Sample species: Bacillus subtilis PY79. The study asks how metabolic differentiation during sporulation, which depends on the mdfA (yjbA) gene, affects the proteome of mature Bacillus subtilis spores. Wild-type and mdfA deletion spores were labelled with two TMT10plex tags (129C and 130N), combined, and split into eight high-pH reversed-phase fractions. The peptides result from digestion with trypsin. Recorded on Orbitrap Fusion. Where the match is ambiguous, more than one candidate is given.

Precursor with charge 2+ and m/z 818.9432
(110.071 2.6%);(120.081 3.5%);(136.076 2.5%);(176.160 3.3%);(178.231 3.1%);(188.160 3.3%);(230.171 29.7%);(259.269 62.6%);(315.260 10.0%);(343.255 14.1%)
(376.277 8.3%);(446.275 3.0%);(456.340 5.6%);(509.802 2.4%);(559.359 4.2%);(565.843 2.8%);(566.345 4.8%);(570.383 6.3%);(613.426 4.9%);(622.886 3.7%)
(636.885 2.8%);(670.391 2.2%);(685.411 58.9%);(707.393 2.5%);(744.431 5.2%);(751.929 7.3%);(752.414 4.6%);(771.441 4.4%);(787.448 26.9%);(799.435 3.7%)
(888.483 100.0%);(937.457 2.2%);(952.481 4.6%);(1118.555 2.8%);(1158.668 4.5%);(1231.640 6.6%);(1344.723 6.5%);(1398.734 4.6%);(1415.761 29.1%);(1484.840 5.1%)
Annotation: 343.255 -> b1 +(tmt)-L | 456.340 -> b2 +L | 570.383 -> b3 +N | 707.393 -> b4 +D(na) | 1158.668 -> b8 | 315.260 -> a1 | 230.171 -> whole tag
Proposed peptide: (tmt)-LLNDPQLILM(ox)EA with a sodium ion in place of a proton (+21.982 Da); the site is not settled
Certainty: 40%
Could also be: something unlisted 60%